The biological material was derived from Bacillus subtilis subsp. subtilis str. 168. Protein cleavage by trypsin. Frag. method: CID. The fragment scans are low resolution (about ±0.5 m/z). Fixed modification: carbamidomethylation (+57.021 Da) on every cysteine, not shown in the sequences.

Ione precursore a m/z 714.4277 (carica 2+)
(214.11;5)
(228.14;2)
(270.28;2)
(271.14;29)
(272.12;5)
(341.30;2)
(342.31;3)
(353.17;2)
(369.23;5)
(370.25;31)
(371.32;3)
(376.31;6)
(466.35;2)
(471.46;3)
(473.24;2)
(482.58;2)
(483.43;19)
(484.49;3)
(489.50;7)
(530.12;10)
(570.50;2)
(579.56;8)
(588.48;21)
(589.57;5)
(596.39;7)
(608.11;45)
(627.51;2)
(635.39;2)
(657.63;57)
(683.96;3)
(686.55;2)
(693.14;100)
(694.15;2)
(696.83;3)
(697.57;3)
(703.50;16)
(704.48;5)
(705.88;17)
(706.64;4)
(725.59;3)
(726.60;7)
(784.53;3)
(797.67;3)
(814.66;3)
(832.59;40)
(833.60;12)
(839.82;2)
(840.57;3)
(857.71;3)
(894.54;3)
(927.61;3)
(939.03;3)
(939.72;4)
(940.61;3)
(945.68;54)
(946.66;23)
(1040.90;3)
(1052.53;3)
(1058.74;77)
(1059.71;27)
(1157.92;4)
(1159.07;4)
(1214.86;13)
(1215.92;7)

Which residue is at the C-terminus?
Lysine, symbol K.

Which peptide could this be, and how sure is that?
* (carb)-AVGVLIEDVLTKK (prob. 90%)

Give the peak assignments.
{"1058.74": "y9", "657.63": "y12^2+", "945.68": "y8", "608.11": "y11^2+", "832.59": "y7", "370.25": "b4", "271.14": "b3", "1059.71": "y9 M+1", "946.66": "y8 M+1", "588.48": "y5", "483.43": "b5", "703.50": "y6", "1214.86": "y11", "833.60": "y7 M+1", "530.12": "y9^2+", "579.56": "y10^2+", "489.50": "y4", "596.39": "b6", "1215.92": "y11 M+1", "376.31": "y3", "704.48": "y6 M+1", "589.57": "y5 M+1", "214.11": "b2", "939.72": "b9", "1157.92": "y10", "342.31": "a4", "1052.53": "b10", "927.61": "y8-H2O", "840.57": "b8", "725.59": "b7", "940.61": "b9 M+1", "471.46": "y4-H2O", "484.49": "b5 M+1", "697.57": "a7", "371.32": "b4 M+1", "466.35": "b5-NH3", "686.55": "y6-NH3"}

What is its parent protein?
Aerobic glycerol-3-phosphate dehydrogenase (glpD, P18158), residues 207 to 219.